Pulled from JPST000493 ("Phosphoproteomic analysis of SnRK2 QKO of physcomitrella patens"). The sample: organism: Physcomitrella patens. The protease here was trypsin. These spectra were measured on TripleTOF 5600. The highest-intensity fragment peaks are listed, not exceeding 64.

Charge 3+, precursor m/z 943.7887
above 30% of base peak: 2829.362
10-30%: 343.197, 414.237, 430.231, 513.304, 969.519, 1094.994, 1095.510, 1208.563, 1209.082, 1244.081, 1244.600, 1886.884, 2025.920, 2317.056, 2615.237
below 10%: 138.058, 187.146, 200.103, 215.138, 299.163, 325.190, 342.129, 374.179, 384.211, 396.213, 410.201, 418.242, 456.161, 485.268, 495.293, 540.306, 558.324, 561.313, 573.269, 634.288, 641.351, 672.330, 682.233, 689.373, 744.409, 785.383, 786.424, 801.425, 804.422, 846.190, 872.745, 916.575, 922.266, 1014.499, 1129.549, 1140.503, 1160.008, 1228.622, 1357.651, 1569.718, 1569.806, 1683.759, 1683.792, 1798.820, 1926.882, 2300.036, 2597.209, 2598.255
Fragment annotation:
* 187.146 = a2
* 200.103 = internal QA
* 215.138 = b2
* 325.190 = b3-H2O
* 342.129 = internal PDE
* 343.197 = b3
* 414.237 = b4
* 430.231 = y4
* 485.268 = y9^2
* 495.293 = b5-H2O
* 513.304 = b5
* 540.306 = y5-H2O
* 558.324 = y5
* 641.351 = b6
* 744.409 = y6
* 785.383 = y14^2
* 786.424 = b7-H2O
* 801.425 = y7
* 804.422 = b7
* 969.519 = y9
* 1094.994 = y19^2
* 1129.549 = y10
* 1208.563 = y21^2
* 1228.622 = y11
* 1244.081 = y22^2
* 1357.651 = b12
* 1569.718 = y14
* 1683.792 = y15
* 1798.820 = y16
* 1926.882 = y17
* 2025.920 = y18
* 2300.036 = y20-NH3
* 2317.056 = y20
* 2597.209 = y23-H2O
* 2615.237 = y23
* 2829.362 = p
Match: TLQAVQYVQDNPDEVC(+57.02)PAGWKPGEK [almost certain]
Molecular formula: C124H189N33O41S
Bonds covered: 18 of 24
Measured neutral mass: 2828.344 Da
Residues the ladder does not order: T1-L2, D13-E14, P17-A18, P22-K25